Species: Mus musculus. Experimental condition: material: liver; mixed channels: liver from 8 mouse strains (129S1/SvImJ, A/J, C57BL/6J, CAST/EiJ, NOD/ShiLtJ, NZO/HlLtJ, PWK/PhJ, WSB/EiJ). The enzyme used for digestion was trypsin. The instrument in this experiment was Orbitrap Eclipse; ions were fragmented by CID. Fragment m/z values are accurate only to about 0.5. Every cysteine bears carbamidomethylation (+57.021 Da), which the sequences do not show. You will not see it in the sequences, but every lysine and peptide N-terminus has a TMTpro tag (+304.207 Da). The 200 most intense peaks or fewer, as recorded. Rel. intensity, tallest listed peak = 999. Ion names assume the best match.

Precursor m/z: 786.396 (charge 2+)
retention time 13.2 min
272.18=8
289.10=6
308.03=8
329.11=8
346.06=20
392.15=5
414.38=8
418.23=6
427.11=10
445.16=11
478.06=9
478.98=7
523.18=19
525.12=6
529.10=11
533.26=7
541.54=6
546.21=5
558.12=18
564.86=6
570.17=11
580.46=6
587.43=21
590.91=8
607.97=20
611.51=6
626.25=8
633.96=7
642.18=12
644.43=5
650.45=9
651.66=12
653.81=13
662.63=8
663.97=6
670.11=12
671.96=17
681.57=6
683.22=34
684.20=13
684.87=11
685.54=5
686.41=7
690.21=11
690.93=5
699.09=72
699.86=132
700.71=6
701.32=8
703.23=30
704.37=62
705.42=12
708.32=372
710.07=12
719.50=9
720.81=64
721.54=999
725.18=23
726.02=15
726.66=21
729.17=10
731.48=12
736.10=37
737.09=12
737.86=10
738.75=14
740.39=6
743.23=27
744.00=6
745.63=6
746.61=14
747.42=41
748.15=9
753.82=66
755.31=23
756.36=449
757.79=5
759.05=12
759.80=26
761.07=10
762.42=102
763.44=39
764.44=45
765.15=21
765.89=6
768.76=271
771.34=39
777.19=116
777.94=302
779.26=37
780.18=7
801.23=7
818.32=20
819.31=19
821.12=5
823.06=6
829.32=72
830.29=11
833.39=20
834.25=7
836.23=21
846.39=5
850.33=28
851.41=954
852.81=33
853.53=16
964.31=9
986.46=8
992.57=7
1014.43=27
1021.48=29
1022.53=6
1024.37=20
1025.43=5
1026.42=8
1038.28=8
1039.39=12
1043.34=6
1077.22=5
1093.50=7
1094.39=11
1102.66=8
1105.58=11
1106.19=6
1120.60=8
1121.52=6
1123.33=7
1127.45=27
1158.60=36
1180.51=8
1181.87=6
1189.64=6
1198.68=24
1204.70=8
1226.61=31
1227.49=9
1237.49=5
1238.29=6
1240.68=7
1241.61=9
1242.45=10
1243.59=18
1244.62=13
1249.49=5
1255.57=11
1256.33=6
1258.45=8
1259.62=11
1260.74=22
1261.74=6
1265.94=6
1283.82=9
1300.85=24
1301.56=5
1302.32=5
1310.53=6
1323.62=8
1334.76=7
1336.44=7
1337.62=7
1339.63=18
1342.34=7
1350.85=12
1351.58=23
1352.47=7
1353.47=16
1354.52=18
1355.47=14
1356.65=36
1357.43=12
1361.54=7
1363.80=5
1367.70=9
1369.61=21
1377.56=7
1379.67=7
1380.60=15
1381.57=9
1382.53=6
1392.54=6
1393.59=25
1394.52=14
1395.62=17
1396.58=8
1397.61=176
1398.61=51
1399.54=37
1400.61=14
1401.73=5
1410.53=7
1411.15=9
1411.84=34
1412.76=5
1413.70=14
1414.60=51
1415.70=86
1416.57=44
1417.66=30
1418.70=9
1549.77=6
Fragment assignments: none made
Candidate: no peptide assigned
Observed mass: 1570.777 Da